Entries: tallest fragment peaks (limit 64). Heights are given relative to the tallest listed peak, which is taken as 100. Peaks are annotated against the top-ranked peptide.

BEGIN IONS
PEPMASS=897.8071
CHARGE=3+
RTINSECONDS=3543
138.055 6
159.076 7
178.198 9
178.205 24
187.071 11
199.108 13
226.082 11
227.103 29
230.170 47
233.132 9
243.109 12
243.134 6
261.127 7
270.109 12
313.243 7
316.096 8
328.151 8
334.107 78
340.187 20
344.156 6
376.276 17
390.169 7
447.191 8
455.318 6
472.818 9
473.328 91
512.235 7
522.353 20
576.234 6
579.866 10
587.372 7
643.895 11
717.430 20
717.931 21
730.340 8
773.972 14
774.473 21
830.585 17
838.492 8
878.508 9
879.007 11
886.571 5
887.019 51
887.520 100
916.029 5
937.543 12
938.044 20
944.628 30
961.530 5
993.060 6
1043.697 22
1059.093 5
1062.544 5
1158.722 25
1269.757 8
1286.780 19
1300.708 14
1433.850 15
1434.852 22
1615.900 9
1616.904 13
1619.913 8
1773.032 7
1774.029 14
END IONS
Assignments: 159.076: a2, 187.071: b2, 199.108: internal-TP, 227.103: internal-PE, 230.170: tag ion, 233.132: internal-M[Oxidation]L-CO, 243.109: internal-NQ, 243.134: internal-LE, 261.127: internal-M[Oxidation]L, 270.109: b3-CH4SO, 316.096: b3-H2O, 328.151: internal-TPE, 334.107: b3, 340.187: internal-PEL, 344.156: internal-NQT, 376.276: y1, 390.169: internal-M[Oxidation]LE, 447.191: b4, 455.318: y2-H2O, 472.818: y4++, 473.328: y2, 512.235: b5-CH4SO, 522.353: y5++, 576.234: b5, 579.866: y6++, 643.895: y7++, 717.430: y8++, 717.931: y8++ isotope, 730.340: internal-PELFQD, 773.972: y9++, 774.473: y9++ isotope, 830.585: y3, 838.492: y10++, 878.508: y11-NH3++, 879.007: y11-NH3++ isotope, 887.019: y11++, 887.520: y11++ isotope, 937.543: y12++, 938.044: y12++ isotope, 944.628: y4, 993.060: y13-NH3++, 1043.697: y5, 1158.722: y6, 1269.757: y7-NH3, 1286.780: y7, 1433.850: y8, 1434.852: y8 isotope, 1773.032: y11, 1774.029: y11 isotope
Best candidate: DAM[Oxidation]LENQTPELFQDVNK[TMT6plex]PK[TMT6plex]
Est. probability: 0.99
Could also be: none
PTMs: oxidation on M3, a TMT 6/10/11-plex tag on K17 and a TMT 6/10/11-plex tag on K19 | Calculated mass: 2690.3991 Da | Explained intensity: 88% | Backbone bonds with an ion: 16 of 18 | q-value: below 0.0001 | Species: Mus musculus | Neutral mass: 2690.399 Da

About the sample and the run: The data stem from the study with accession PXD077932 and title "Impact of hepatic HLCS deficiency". The sample comes from Mus musculus. Recorded for this sample: run type: fraction series; material: liver; genotype: Hlcs floxed; time: 24 h fasted; tmt mix: eGFP-injected control and iCre-injected Hlcs liver knockout; fraction: 14. Proteins were proteolysed with trypsin. Instrument: Orbitrap Fusion Lumos; fragmentation: HCD.